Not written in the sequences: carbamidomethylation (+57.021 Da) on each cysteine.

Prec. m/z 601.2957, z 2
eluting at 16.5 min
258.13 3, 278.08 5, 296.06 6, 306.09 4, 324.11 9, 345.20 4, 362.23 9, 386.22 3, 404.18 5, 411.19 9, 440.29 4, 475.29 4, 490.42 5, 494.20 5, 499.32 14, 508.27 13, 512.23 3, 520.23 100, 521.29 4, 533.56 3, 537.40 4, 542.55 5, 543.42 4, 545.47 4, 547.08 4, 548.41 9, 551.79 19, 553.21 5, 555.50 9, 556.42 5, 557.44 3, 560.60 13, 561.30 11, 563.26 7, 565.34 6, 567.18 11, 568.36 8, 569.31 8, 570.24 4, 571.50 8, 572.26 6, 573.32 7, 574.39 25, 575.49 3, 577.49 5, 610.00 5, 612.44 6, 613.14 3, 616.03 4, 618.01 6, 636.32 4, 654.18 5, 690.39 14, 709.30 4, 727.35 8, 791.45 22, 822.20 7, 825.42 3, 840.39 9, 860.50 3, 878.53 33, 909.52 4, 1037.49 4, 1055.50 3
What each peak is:
  362.23 y3
  475.29 y4
  690.39 y6
  791.45 y7
  878.53 y8
  508.27 y9^2+
  551.79 y10^2+
  324.11 b3
  411.19 b4
  512.23 b5
  727.35 b7
  840.39 b8
  1055.50 b10
  258.13 y2-NH3
  345.20 y3-NH3
  860.50 y8-H2O
  499.32 y9-H2O^2+
  306.09 b3-H2O
  494.20 b5-H2O
  709.30 b7-H2O
  909.52 b9-H2O
  1037.49 b10-H2O
  296.06 a3
Proposed sequence: [Formyl]-ASHSTSQLSQK
Estimated confidence: 75%
Runners-up: AS[Formyl]HSTSQLSQK (confidence 10%)
Same sequence; the site is what is uncertain.
Neutral mass: 1200.577 Da

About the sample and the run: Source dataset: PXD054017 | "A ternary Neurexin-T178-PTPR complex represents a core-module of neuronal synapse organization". The study covers Mus musculus and Rattus norvegicus. Sample conditions: material: brain membrane fraction; treatment: affinity purification with anti-NRX1-3; method: Orbitrap Elite, CID top10. The protein sample was treated with trypsin for digestion. Precursor fragmentation: CID. Fragment m/z values are accurate only to about 0.5.